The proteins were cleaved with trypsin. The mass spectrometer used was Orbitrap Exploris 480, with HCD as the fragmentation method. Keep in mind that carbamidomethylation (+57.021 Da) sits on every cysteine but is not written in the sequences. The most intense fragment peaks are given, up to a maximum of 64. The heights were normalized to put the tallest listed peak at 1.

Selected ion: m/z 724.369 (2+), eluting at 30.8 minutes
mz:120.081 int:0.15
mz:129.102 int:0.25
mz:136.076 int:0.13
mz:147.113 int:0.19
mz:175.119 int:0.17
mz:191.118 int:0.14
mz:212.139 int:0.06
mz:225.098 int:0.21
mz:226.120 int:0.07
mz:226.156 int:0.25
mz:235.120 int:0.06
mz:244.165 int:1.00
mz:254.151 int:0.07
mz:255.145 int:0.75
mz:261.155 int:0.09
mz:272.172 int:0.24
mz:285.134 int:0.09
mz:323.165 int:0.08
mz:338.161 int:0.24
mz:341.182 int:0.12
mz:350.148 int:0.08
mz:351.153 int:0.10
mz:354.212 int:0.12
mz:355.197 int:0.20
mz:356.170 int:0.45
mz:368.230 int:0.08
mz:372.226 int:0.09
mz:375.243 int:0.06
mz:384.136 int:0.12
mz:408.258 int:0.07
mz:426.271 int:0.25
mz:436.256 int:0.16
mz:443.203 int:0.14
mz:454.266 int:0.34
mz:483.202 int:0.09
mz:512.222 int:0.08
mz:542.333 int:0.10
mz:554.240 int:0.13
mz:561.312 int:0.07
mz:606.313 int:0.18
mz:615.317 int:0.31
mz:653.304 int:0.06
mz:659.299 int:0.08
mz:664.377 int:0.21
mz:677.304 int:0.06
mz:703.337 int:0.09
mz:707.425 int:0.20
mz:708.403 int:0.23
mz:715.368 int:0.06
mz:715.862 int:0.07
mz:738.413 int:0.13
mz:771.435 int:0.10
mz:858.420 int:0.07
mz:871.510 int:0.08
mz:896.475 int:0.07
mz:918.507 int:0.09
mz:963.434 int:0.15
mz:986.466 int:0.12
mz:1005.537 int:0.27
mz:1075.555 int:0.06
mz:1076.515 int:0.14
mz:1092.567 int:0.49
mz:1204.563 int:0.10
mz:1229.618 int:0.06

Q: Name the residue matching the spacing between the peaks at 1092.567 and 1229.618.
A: Observed 137.051, residue mass 137.059, matched to histidine (H).

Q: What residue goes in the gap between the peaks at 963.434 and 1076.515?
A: They sit 113.081 apart, and that matches leucine or isoleucine (L/I) (residue mass 113.084).

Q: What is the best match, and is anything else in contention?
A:
#1 AFHSSFTQGLQPK, very strong

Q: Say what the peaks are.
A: Imm-F (120.081) | y1-H2O (129.102) | y1 (147.113) | a2 (191.118) | HS internal (225.098) | QP internal (226.120) | y2-H2O (226.156) | y2 (244.165) | FH internal (285.134) | b3-H2O (338.161) | y3-H2O (354.212) | y3-NH3 (355.197) | b3 (356.170) | y3 (372.226) | b4 (443.203) | b5-H2O (512.222) | y5 (542.333) | y11-H2O²⁺ (606.313) | y11²⁺ (615.317) | b6-H2O (659.299) | b6 (677.304) | precursor-H2O²⁺ (715.368) | precursor-NH3²⁺ (715.862) | y7 (771.435) | y8 (918.507) | b9 (963.434) | y9 (1005.537) | b10 (1076.515) | y10 (1092.567) | b11 (1204.563) | y11 (1229.618)

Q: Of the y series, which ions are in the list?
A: y1, y2, y3, y5, y7, y8, y9, y10 and y11.

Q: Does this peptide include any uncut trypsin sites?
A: There are none.